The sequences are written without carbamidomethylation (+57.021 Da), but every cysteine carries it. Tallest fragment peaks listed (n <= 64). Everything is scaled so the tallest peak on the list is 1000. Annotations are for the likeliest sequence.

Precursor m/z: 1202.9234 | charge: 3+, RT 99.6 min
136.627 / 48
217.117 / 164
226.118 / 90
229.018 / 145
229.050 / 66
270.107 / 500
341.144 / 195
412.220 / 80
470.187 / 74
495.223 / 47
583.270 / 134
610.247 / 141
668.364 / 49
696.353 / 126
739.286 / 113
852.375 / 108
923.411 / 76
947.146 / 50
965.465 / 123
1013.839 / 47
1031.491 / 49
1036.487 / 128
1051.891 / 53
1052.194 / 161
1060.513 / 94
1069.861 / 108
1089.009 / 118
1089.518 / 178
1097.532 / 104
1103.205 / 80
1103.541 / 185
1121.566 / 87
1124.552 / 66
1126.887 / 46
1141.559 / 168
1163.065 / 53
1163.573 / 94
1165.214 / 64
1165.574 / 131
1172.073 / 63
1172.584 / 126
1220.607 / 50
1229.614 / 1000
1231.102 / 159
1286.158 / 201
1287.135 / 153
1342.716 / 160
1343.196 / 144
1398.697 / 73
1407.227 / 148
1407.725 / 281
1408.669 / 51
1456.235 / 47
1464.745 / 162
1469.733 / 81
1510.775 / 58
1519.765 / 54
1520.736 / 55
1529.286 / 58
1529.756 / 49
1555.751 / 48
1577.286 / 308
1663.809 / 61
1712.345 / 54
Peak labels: 217.117 = y2+ +TP | 1060.513 = y19++ | 1089.009 = y20++ +G | 1124.552 = y21++ +A | 1229.614 = y23++ +PL | 1286.158 = y24++ +L | 1342.716 = y25++ +L | 1407.227 = y26++ +E | 1464.745 = y27++ +D | 1577.286 = y29++ +PQ | 1141.559 = y32+++ +PGD | 1172.073 = y22-H2O++ | 1172.584 = y22-NH3++ | 1220.607 = y23-H2O++ | 1398.697 = y26-NH3++ | 1456.235 = y27-NH3++ | 1519.765 = y28-H2O++ | 1469.733 = b15-H2O+ | 226.118 = internal APG | 270.107 = internal PGD | 341.144 = internal DPQ | 470.187 = internal PQDE | 495.223 = internal PGDPQ | 583.270 = internal PQDEL | 610.247 = internal PGDPQD | 696.353 = internal PQDELL | 1089.518 = y20++ M+1 | 1407.725 = y26++ M+1
First choice: [+42.0106]-AAPGDPQDELLPLAGPGSQWLRHRGEGENEAVTP
Confidence: good
Formula: C156H240N46O53; Mass error: -0.4 ppm; Matched intensity: 61%; Cleavages seen: 11 of 33; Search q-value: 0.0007; Protein match: Reticulon-1 (RTN1, Q16799); Observed mass: 3605.748 Da

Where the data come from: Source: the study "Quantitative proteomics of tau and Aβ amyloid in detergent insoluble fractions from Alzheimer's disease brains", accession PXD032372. Organism(s): Homo sapiens. The sample: material: frontal cortex; clinical group: Alzheimer's disease. The peptides result from digestion with Lys-N. Measured on Orbitrap Eclipse (HCD).